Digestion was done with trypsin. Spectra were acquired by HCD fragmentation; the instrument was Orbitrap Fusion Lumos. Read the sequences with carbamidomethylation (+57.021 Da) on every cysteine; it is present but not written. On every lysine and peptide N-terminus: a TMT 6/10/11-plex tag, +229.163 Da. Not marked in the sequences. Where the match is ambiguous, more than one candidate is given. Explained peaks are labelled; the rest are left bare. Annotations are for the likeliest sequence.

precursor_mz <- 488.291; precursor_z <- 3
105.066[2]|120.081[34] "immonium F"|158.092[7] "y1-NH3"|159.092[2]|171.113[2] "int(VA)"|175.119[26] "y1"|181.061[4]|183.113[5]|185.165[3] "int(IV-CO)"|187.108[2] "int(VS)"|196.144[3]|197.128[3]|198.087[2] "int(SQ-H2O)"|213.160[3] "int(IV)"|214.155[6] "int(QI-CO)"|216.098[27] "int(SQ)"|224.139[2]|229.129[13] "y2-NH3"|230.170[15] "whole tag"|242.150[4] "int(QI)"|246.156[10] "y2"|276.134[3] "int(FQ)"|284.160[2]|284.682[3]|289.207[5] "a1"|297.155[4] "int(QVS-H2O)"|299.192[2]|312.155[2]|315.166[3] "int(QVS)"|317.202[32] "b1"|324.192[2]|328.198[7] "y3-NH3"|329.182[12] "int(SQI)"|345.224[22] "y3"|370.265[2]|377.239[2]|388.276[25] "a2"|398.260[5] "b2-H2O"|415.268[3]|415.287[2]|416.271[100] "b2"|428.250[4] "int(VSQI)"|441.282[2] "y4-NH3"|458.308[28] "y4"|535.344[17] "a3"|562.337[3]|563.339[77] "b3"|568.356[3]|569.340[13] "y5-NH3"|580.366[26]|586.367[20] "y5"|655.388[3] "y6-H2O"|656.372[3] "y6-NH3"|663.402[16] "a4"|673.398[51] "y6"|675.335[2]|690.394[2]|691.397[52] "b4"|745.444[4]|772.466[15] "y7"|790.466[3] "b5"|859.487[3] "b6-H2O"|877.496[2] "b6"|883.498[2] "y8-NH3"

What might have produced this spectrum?
SVFQVSQIVAR
Confidence in the match: 0.99

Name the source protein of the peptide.
Carbonyl reductase [NADPH] 2 (CBR2, Q29529), residues 110 to 120; number of other genes with the same peptide: 1.

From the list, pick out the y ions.
y1, y2, y3, y4, y5, y6 and y7.

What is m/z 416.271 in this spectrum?
m/z 416.271: b2, the first 2 residues (SV), charge 1+.

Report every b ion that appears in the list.
b1, b2, b3, b4, b5 and b6.